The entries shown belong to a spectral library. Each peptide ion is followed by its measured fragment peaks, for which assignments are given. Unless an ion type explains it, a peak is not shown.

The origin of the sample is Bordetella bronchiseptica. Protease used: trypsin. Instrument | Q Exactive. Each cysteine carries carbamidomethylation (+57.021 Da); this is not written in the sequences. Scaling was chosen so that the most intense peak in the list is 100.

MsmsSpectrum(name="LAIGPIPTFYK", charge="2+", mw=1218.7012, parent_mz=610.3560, peaks=[(120.081, 8, "imm. F"), (127.087, 7, "internal GP-CO"), (129.102, 5, "y1-H2O"), (130.086, 4, "y1-NH3"), (136.076, 8, "imm. Y"), (143.118, 3, "internal IG-CO"), (147.113, 11, "y1"), (155.081, 23, "internal GP"), (157.133, 55, "a2"), (171.113, 9, "internal IG"), (181.097, 8, "internal PT-H2O"), (183.149, 34, "internal PI-CO"), (185.128, 54, "b2"), (199.107, 7, "internal PT"), (211.143, 9, "internal PI"), (242.149, 5, "internal AIG"), (268.165, 8, "internal IGP"), (280.202, 2, "b3-H2O"), (292.165, 4, "y2-H2O"), (310.177, 12, "y2"), (328.166, 17, "internal PTF-H2O"), (346.174, 19, "internal PTF"), (355.233, 2, "b4"), (457.243, 12, "y3"), (509.239, 6, "internal PTFY"), (558.291, 6, "y4"), (637.336, 10, "y5-H2O"), (655.344, 100, "y5"), (865.480, 12, "y7"), (904.492, 3, "y8-H2O"), (922.505, 28, "y8"), (1035.587, 5, "y9"), (1106.617, 3, "y10")])
Certainty: 99%

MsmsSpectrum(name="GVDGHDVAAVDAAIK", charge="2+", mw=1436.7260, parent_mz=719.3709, peaks=[(110.072, 100, "imm. H"), (129.103, 34, "a2"), (130.086, 15, "y1-NH3"), (147.113, 28, "y1"), (157.097, 4, "b2"), (258.109, 4, "internal DAA"), (260.197, 10, "y2"), (310.115, 4, "internal DGH"), (331.234, 5, "y3"), (357.177, 4, "internal DVAA"), (402.270, 9, "y4"), (425.140, 7, "internal DGHD"), (466.207, 5, "b5"), (517.299, 3, "y5"), (581.233, 5, "b6"), (641.326, 4, "y13^2+"), (680.303, 5, "b7"), (687.404, 3, "y7"), (751.341, 4, "b8"), (758.443, 8, "y8"), (822.369, 6, "b9"), (972.528, 7, "y10"), (1036.476, 4, "b11"), (1178.546, 5, "b13")])
Certainty: 99%

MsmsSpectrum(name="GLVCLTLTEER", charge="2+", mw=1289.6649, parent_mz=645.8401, peaks=[(102.055, 11, "imm. E"), (133.043, 26, "imm. C(cam)"), (143.118, 72, "a2"), (158.093, 6, "y1-NH3"), (171.113, 68, "b2"), (175.119, 56, "y1"), (213.087, 7, "internal TE-H2O"), (215.138, 10, "internal LT"), (231.096, 6, "internal TE"), (232.111, 9, "internal VC-CO"), (246.128, 37, "internal CL-CO"), (260.106, 25, "internal VC"), (270.181, 24, "b3"), (274.122, 15, "internal CL"), (304.162, 27, "y2"), (357.158, 6, "internal CLT-H2O"), (373.190, 5, "internal LVC"), (375.170, 11, "internal CLT"), (430.210, 7, "b4"), (433.202, 6, "y3"), (534.251, 34, "y4"), (748.383, 100, "y6"), (861.468, 60, "y7"), (1003.487, 8, "y8-H2O"), (1021.500, 75, "y8"), (1103.537, 5, "y9-NH3"), (1120.567, 16, "y9")])
Certainty: 99%

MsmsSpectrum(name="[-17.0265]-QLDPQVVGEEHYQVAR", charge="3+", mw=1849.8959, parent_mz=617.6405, peaks=[(101.072, 29, "imm. Q"), (102.055, 38, "imm. E"), (110.072, 89, "imm. H"), (136.076, 100, "imm. Y"), (175.119, 96, "y1"), (197.129, 43, "a2"), (207.113, 18, "b2-H2O"), (225.123, 24, "b2"), (246.156, 27, "y2"), (325.187, 28, "internal PQV"), (341.147, 22, "internal DPQ"), (345.226, 20, "y3"), (473.281, 32, "y4"), (544.760, 42, "y9^2+"), (636.348, 85, "y5"), (773.407, 38, "y6"), (902.442, 21, "y7"), (1088.511, 27, "y9"), (1187.582, 25, "y10")])
Certainty: 99%

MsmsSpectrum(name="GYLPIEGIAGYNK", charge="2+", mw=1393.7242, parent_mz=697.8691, peaks=[(129.102, 19, "y1-H2O"), (130.086, 4, "y1-NH3"), (136.076, 41, "imm. Y"), (147.113, 9, "y1"), (183.149, 90, "internal LP-CO"), (193.097, 100, "a2"), (211.144, 41, "internal LP"), (221.092, 77, "b2"), (243.145, 2, "y2-H2O"), (244.129, 7, "y2-NH3"), (261.156, 24, "y2"), (278.113, 2, "internal YN"), (292.129, 3, "internal AGY"), (300.155, 6, "internal IEG"), (316.165, 2, "b3-H2O"), (334.176, 7, "b3"), (340.187, 19, "internal PIE"), (353.182, 3, "y7-NH3^2+"), (371.192, 2, "internal EGIA"), (397.208, 18, "internal PIEG"), (403.235, 2, "a4"), (406.173, 2, "internal AGYN"), (424.220, 7, "y3"), (431.227, 2, "b4"), (481.241, 25, "y4"), (510.293, 7, "internal PIEGI"), (531.284, 7, "y10^2+"), (535.255, 3, "y5-NH3"), (552.278, 32, "y5"), (581.332, 5, "internal PIEGIA"), (665.361, 5, "y6"), (722.383, 31, "y7"), (833.415, 9, "y8-H2O"), (851.426, 47, "y8"), (964.510, 17, "y9"), (1043.550, 2, "y10-H2O"), (1044.538, 4, "y10-NH3"), (1061.563, 54, "y10"), (1174.643, 2, "y11")])
Certainty: 99%

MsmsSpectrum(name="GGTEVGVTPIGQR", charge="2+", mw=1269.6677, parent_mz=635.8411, peaks=[(101.072, 5, "imm. Q"), (102.056, 11, "imm. E"), (112.087, 4, "imm. R-NH3"), (115.051, 6, "b2"), (129.103, 19, "internal VG-CO"), (141.066, 6, "internal GT-H2O"), (157.097, 5, "internal VG"), (158.093, 4, "y1-NH3"), (159.077, 4, "internal GT"), (173.129, 7, "internal VT-CO"), (175.119, 25, "y1"), (183.113, 4, "internal VT-H2O"), (183.149, 6, "internal PI-CO"), (186.088, 3, "internal GQ"), (198.088, 29, "b3-H2O"), (201.124, 11, "internal VT"), (203.103, 4, "internal TE-CO"), (211.144, 5, "internal PI"), (213.088, 11, "internal TE-H2O"), (216.098, 16, "b3"), (231.098, 8, "internal TE"), (317.145, 5, "a4"), (327.130, 37, "b4-H2O"), (343.172, 4, "y3-NH3"), (345.141, 12, "b4"), (360.198, 5, "y3"), (426.198, 12, "b5-H2O"), (483.220, 5, "b6-H2O"), (553.311, 8, "y5-NH3"), (570.337, 32, "y5"), (671.384, 37, "y6"), (770.453, 14, "y7"), (810.448, 3, "y8-NH3"), (827.474, 100, "y8"), (926.546, 28, "y9")])
Certainty: 99%